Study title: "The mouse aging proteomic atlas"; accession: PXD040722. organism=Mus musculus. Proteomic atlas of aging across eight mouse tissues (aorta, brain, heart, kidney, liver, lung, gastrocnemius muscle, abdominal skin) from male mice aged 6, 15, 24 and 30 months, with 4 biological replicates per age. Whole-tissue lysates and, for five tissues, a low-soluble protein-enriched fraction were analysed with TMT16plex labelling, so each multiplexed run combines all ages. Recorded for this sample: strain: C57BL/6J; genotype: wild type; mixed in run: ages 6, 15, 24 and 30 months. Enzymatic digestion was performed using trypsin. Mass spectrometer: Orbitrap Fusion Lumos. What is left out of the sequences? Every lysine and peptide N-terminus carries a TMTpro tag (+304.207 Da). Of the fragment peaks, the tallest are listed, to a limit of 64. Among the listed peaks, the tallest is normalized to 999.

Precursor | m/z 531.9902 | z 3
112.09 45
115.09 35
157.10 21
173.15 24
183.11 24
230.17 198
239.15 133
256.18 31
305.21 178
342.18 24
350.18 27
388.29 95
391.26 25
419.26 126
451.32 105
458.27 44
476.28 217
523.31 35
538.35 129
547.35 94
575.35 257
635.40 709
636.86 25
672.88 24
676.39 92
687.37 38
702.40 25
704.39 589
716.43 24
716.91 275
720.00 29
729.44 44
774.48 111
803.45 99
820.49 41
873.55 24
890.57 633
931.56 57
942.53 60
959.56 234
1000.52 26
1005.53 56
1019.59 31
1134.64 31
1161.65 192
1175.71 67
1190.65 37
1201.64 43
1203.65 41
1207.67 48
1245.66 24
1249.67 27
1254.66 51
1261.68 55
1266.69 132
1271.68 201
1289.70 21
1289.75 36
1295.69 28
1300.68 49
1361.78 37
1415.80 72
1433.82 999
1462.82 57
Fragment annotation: 451.32 y1 +K | 538.35 y2 +S | 635.40 y3 +P | 890.57 y5 +VR | 1175.71 y8 +GVE | 419.26 b1 +N | 476.28 b2 +G | 575.35 b3 +V | 704.39 b4 +E | 803.45 b5 +V | 959.56 b6 +R | 774.48 y4-NH3 | 873.55 y5-NH3 | 458.27 b2-H2O | 687.37 b4-NH3 | 942.53 b6-NH3 | 391.26 a1 | 547.35 a3 | 676.39 a4 | 931.56 a6 | 157.10 int(GV) | 256.18 int(VR) | 112.09 imm(R-NH3) | 305.21 whole tag
Interpretation: NGVEVRPSK
Confidence: 99%
Modifications: only the fixed ones | Calculated mass: 1592.9495 Da | Precursor error: -0.5 ppm | Explained intensity: 54% | Observed mass: 1592.949 Da